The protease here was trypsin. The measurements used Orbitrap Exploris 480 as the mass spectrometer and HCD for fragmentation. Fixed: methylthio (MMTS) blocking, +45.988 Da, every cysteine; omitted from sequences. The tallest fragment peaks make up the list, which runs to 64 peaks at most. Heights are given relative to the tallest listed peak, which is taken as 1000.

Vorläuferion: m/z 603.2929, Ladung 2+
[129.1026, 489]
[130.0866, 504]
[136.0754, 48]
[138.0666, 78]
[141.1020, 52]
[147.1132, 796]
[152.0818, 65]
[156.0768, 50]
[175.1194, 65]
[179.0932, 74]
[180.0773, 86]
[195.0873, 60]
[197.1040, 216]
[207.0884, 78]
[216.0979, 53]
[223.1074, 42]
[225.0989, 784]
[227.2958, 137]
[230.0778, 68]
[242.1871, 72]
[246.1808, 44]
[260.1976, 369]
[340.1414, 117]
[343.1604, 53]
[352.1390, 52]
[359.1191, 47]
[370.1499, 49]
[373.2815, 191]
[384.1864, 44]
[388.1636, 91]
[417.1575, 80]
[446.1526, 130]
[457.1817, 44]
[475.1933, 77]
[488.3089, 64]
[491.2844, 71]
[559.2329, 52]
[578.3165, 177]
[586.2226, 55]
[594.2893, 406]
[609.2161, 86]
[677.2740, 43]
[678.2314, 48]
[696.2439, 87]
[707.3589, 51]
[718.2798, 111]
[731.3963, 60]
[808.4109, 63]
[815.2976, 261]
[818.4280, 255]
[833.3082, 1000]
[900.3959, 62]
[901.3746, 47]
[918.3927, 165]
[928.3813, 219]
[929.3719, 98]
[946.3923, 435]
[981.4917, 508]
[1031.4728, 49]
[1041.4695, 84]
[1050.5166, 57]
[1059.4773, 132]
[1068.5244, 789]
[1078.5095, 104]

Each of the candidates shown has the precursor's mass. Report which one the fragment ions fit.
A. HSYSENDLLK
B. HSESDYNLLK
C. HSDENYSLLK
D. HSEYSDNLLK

Candidate A. Match counts for b and y ions: 16 for A, 10 for B, 10 for C and 10 for D.

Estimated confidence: 99%
Assignments: y(1)-H2O at 129.1026, y(1)-NH3 at 130.0866, imm(Y) at 136.0754, y(1) at 147.1132, a(2) at 197.1040, b(2)-H2O at 207.0884, b(2) at 225.0989, ND internal at 230.0778, y(2)-H2O at 242.1871, y(2) at 260.1976, NDL internal at 343.1604, END internal at 359.1191, b(3)-H2O at 370.1499, y(3) at 373.2815, b(3) at 388.1636, b(7)++ at 417.1575, SEND internal at 446.1526, b(4)-H2O at 457.1817, b(4) at 475.1933, y(4) at 488.3089, b(5)-H2O at 586.2226, precursor-H2O++ at 594.2893, b(6) at 718.2798, y(6) at 731.3963, b(7)-H2O at 815.2976, y(7) at 818.4280, b(7) at 833.3082, a(8) at 918.3927, b(8)-H2O at 928.3813, b(8)-NH3 at 929.3719, b(8) at 946.3923, y(8) at 981.4917, b(9)-H2O at 1041.4695, y(9)-H2O at 1050.5166, b(9) at 1059.4773, y(9) at 1068.5244